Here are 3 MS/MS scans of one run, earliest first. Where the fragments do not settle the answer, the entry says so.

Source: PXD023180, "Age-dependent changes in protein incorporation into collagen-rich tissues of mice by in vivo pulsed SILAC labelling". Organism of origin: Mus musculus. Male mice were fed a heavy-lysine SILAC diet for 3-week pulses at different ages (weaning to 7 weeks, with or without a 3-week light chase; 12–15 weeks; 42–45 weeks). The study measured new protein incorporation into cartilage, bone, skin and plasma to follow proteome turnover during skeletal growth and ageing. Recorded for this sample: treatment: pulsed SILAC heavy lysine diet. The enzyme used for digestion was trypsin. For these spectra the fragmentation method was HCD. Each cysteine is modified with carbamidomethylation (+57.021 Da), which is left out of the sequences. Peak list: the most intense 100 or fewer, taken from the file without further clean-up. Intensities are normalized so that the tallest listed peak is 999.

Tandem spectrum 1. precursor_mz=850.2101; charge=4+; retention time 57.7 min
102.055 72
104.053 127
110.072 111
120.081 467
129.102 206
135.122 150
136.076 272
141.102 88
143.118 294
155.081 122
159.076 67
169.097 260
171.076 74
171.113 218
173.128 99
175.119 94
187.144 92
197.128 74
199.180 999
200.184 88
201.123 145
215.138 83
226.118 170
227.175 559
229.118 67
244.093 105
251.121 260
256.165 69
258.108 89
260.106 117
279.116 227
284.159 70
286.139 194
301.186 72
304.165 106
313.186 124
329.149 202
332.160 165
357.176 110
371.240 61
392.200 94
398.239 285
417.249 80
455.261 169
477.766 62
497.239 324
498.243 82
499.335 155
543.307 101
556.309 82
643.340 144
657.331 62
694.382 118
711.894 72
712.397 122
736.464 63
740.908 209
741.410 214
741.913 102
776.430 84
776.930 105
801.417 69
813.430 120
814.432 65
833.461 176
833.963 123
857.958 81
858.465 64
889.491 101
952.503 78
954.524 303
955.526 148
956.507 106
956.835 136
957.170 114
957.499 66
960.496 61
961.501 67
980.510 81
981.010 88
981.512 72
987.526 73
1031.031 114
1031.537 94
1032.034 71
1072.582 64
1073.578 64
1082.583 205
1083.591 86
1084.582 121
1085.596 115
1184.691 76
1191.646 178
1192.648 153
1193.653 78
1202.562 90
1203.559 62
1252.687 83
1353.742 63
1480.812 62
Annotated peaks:
m/z 301.186: y3
m/z 398.239: y4
m/z 455.261: y5
m/z 556.309: y6
m/z 643.340: y7
m/z 954.524: y10
m/z 477.766: y10^2
m/z 1082.583: y12
m/z 1252.687: y14
m/z 1353.742: y15
m/z 833.461: y18^2
m/z 956.507: y29^3
m/z 227.175: b2
m/z 129.102: y1-H2O
m/z 284.159: y3-NH3
m/z 199.180: a2
m/z 226.118: GAP internal
m/z 304.165: VGF internal
m/z 313.186: PSK internal
m/z 332.160: PAY internal
m/z 417.249: IVGF internal
m/z 110.072: immonium H
m/z 120.081: immonium F
m/z 136.076: immonium Y
m/z 200.184: a2+i
m/z 833.963: y18^2+i
m/z 955.526: y10+i
m/z 956.835: y29^3+i
m/z 957.170: y29^3+2i
m/z 957.499: y29^3+3i
m/z 1083.591: y12+i
Hits:
- LIVGFPAYGHTFILSDPSKTGIGAPTISTGPPGK with an M+1 precursor: highly likely, 90%
Formula: C158H246N38O45; Calculated monoisotopic mass: 3395.8129 Da; Backbone bonds with an ion: 12 of 33

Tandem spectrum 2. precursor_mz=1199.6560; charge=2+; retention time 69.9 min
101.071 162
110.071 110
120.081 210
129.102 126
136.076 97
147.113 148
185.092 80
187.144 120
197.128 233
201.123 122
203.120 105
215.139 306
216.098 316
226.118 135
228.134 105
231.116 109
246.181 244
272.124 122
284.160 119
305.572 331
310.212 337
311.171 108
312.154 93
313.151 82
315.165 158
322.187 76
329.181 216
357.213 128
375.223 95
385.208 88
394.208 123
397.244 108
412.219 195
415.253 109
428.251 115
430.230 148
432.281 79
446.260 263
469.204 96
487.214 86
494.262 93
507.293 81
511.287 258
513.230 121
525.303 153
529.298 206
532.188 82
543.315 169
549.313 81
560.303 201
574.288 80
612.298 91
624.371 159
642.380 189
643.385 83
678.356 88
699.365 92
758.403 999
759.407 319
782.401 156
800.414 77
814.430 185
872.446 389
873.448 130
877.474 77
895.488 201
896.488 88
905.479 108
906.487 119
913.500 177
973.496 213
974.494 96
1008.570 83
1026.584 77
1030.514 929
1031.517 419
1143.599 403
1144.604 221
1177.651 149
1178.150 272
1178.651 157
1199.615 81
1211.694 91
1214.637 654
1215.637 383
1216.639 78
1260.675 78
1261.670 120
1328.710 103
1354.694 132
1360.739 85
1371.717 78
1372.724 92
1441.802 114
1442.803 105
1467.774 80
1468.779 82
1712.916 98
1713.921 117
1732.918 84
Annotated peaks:
m/z 147.113: y1
m/z 246.181: y2
m/z 375.223: y3
m/z 446.260: y4
m/z 560.303: y5
m/z 758.403: y7
m/z 872.446: y8
m/z 973.496: y9
m/z 1030.514: y10
m/z 1143.599: y11
m/z 1214.637: y12
m/z 215.139: b2
m/z 415.253: b4
m/z 543.315: b5
m/z 642.380: b6
m/z 814.430: b8
m/z 913.500: b9
m/z 1026.584: b10
m/z 129.102: y1-H2O
m/z 357.213: y3-H2O
m/z 428.251: y4-H2O
m/z 197.128: b2-H2O
m/z 310.212: b3-H2O
m/z 397.244: b4-H2O
m/z 525.303: b5-H2O
m/z 624.371: b6-H2O
m/z 895.488: b9-H2O
m/z 1008.570: b10-H2O
m/z 187.144: a2
m/z 201.123: LS internal
m/z 216.098: SQ internal
m/z 228.134: QV internal
m/z 272.124: VGD internal
m/z 311.171: LSQ-H2O internal
m/z 313.151: TNP internal
m/z 315.165: SQV internal
m/z 329.181: LSQ internal
m/z 385.208: GDVL internal
m/z 430.230: TLSQ internal
m/z 513.230: PTNAE internal
m/z 612.298: PTNAEV internal
m/z 101.071: immonium Q
m/z 643.385: b6+i
m/z 759.407: y7+i
m/z 873.448: y8+i
m/z 896.488: b9-H2O+i
m/z 974.494: y9+i
m/z 1031.517: y10+i
m/z 1144.604: y11+i
m/z 1215.637: y12+i
m/z 1216.639: y12+2i
Hits:
- ITLSQVGDVLRALGTNPTNAEVK with an M+2 precursor: more likely than not, 70%
- ITLSQVGDVLRALGTN[+0.9840]PTNAEVK with an M+1 precursor: less likely, 15%
The extra dalton could be deamidation or an isotope peak.

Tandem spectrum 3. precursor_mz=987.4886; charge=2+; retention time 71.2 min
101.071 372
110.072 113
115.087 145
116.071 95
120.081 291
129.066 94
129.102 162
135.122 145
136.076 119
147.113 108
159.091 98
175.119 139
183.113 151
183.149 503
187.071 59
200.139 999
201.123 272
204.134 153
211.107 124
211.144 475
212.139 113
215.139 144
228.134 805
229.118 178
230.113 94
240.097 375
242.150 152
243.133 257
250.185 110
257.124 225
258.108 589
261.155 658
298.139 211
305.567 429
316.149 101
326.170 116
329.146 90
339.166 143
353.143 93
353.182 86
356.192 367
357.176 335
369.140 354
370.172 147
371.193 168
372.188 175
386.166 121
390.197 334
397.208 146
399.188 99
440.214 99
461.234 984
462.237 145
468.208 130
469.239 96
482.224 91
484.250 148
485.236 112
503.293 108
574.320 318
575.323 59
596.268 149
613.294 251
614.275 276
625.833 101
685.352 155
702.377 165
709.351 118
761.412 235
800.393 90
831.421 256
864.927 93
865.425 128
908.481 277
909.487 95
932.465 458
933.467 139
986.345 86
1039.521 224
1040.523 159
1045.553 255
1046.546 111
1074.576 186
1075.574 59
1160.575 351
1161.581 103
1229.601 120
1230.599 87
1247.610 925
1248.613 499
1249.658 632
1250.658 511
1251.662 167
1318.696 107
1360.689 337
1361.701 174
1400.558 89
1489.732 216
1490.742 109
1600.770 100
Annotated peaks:
m/z 147.113: y1
m/z 204.134: y2
m/z 261.155: y3
m/z 390.197: y4
m/z 461.234: y5
m/z 574.320: y6
m/z 702.377: y7
m/z 831.421: y8
m/z 932.465: y9
m/z 1045.553: y10
m/z 1160.575: y11
m/z 1247.610: y12
m/z 1360.689: y13
m/z 1489.732: y14
m/z 228.134: b2
m/z 356.192: b3
m/z 485.236: b4
m/z 614.275: b5
m/z 129.102: y1-H2O
m/z 372.188: y4-H2O
m/z 685.352: y7-NH3
m/z 1229.601: y12-H2O
m/z 1600.770: y15-H2O
m/z 211.107: b2-NH3
m/z 339.166: b3-NH3
m/z 468.208: b4-NH3
m/z 596.268: b5-H2O
m/z 709.351: b6-H2O
m/z 200.139: a2
m/z 183.113: IS-H2O internal
m/z 187.071: EG internal
m/z 201.123: IS internal
m/z 215.139: LT internal
m/z 229.118: DL internal
m/z 230.113: QQ[+0.9840]-CO internal
m/z 242.150: LQ internal
m/z 243.133: EI internal
m/z 258.108: QQ[+0.9840] internal
m/z 298.139: ISD-H2O internal
m/z 316.149: ISD internal
m/z 371.193: LQQ[+0.9840] internal
m/z 101.071: immonium Q
m/z 462.237: y5+i
m/z 575.323: y6+i
m/z 933.467: y9+i
m/z 1161.581: y11+i
m/z 1230.599: y12-H2O+i
m/z 1248.613: y12+i
m/z 1361.701: y13+i
m/z 1490.742: y14+i
Hits:
- NLQQ[+0.9840]EISDLTEQIAEGGK: about even, 40%
- N[+0.9840]LQQEISDLTEQIAEGGK: less likely, 35%
- NLQ[+0.9840]QEISDLTEQIAEGGK: less likely, 15%
Same sequence; the site is what is uncertain.